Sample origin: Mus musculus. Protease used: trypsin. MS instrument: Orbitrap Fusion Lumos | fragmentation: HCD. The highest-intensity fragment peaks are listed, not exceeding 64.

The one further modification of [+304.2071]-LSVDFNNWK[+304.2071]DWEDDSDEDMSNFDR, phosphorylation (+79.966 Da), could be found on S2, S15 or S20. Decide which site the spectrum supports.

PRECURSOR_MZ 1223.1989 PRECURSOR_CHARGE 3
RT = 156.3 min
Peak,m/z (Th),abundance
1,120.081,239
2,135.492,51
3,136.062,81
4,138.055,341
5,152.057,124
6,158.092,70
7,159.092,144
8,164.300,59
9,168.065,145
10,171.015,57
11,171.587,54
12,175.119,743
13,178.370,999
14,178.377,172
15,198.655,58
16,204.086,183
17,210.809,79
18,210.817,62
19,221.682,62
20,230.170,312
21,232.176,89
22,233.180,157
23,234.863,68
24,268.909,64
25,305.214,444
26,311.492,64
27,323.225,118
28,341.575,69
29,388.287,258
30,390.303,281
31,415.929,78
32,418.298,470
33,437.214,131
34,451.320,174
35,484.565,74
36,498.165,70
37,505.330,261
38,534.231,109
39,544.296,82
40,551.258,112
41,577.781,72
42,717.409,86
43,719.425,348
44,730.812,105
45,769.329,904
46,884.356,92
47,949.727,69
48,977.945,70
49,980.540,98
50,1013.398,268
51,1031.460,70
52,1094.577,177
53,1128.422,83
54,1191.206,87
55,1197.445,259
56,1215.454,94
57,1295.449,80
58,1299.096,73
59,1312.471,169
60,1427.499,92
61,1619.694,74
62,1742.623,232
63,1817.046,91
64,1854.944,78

Checked against y6+ at 769.329, y7+ at 884.356 and y8+ at 1013.398: S15 fits, no fit for S20. b2+ at 505.330, b4+ at 719.425 and b7+ at 1094.577: consistent with S15, not with S2. The modification is on S15: [+304.2071]-LSVDFNNWK[+304.2071]DWEDDS[+79.9663]DEDMSNFDR.

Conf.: 99%
Peak annotations:
- imm(F), 120.081
- y1-NH3+, 158.092
- imm(W), 159.092
- y1+, 175.119
- intact tag, 305.214
- a1+, 390.303
- b1+, 418.298
- y3+, 437.214
- b2+, 505.330
- y4-NH3+, 534.231
- y4+, 551.258
- b4+, 719.425
- y6+, 769.329
- y7+, 884.356
- b6+, 980.540
- y8+, 1013.398
- b7+, 1094.577
- y9+, 1128.422
- y10-H3PO4+, 1197.445
- y11-H3PO4+, 1312.471
- y12-H3PO4+, 1427.499
- y14-H3PO4+, 1742.623